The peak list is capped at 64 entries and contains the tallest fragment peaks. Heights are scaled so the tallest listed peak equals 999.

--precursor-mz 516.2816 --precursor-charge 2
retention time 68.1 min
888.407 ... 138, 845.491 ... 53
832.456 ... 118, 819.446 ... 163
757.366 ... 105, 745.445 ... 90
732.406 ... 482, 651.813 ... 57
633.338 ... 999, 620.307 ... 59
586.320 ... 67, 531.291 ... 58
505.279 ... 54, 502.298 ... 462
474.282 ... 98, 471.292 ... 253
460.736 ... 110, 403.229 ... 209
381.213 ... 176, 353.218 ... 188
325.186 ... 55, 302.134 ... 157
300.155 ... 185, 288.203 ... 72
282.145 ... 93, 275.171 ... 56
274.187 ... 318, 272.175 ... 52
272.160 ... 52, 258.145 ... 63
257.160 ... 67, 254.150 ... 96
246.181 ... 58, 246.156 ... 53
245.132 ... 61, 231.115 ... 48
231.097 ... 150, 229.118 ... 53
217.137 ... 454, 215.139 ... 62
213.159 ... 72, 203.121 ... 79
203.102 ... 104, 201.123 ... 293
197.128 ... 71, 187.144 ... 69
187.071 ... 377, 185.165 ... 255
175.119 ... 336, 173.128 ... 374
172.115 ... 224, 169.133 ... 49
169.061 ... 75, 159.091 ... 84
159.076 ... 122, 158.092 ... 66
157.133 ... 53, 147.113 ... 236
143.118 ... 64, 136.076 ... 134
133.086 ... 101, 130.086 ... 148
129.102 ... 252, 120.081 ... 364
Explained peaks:
633.338,y5
732.406,y6
502.298,y4
187.071,b2
175.119,y1
274.187,y2
201.123,int. VE-28
185.165,int. LV-28
403.229,y3
300.155,b3
381.213,b4-18
159.076,a2
282.145,b3-18
203.121,int. VM-28
169.061,b2-18
213.159,int. LV
257.160,y2-17
158.092,y1-17
229.118,int. VE
845.491,y7
272.160,a3
231.115,int. VM
Matches:
- EGLVMVEVR, probability 99%
Monoisotopic mass: 1030.5481 Da; Mass error: +0.5 ppm; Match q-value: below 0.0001; Species: Homo sapiens; Neutral mass: 1030.549 Da

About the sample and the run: Derived from Homo sapiens. The sample: strain: LX-2; material: hepatic stellate cell lysate (in vitro labeling); comparison: 10 µM DP-PT probe versus 10 µM DP-PT probe plus 50 µM DP. The peptides come from proteins digested with trypsin. These are HCD spectra acquired on Q Exactive.